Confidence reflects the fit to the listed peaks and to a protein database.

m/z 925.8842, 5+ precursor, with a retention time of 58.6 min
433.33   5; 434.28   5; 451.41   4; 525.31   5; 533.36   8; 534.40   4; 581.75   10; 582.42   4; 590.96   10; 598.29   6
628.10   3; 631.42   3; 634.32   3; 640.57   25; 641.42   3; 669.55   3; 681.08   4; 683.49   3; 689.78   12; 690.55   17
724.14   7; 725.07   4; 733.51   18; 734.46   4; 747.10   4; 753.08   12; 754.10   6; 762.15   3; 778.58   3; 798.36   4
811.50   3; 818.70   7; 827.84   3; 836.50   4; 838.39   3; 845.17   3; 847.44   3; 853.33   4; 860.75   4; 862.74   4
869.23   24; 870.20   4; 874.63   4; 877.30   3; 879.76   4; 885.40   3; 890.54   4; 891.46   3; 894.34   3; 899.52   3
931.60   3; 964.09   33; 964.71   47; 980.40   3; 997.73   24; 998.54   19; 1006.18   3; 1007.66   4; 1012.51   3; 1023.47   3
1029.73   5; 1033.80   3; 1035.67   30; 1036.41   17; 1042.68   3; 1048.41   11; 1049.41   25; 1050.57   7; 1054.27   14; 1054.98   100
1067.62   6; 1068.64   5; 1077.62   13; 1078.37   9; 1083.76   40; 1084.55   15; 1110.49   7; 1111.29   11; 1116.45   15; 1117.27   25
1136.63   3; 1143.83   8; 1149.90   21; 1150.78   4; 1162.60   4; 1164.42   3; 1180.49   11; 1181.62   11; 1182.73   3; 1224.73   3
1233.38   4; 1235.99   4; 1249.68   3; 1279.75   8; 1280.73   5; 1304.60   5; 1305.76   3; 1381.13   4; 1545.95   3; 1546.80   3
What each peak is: b1 at 434.28 | b2 at 533.36 | b9++ at 590.96 | y5 at 598.29 | b3 at 634.32 | b10++ at 640.57 | y6 at 669.55 | b12++ at 733.51 | b5 at 836.50 | b15++ or y15++ at 869.23 | y25+++ at 964.09 | b7 at 980.40 | y26+++ at 997.73 | y27+++ at 1035.67 | b8-H2O at 1049.41 | b8-H2O iso1 at 1050.57 | y28+++ at 1054.27 | b8 at 1067.62 | b8 iso1 at 1068.64 | y30+++ at 1116.45 | b9-H2O at 1162.60 | b9 at 1180.49 | b10 at 1279.75 | b10 iso1 at 1280.73
Proposed peptide: (itraq8)-EVTSDSGSIVVSGLTPGVEYTYTIQVLRDGQERDAPIVNR
Confidence: 0.90
Not ruled out: -
Mods: an iTRAQ 8-plex tag on the N-terminus
Calculated mass: 4624.3927 Da
Precursor error: -1.8 ppm
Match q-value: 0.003
Protein match: Fibronectin (Fn1, P04937)
Position in protein: 1129-1168
Neutral mass: 4624.385 Da
Order taken from the database: S4-D5, S6-G7, V11-S12, P16-D34, P36-R40

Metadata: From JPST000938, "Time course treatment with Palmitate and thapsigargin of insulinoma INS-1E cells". Biological source: Rattus rattus. Conditions of this sample: material: INS-1E insulinoma cells; strain: INS-1E. The protein sample was treated with trypsin for digestion. Spectra from LTQ Orbitrap Velos, fragmentation method CID. The fragment scans are low resolution (about ±0.5 m/z).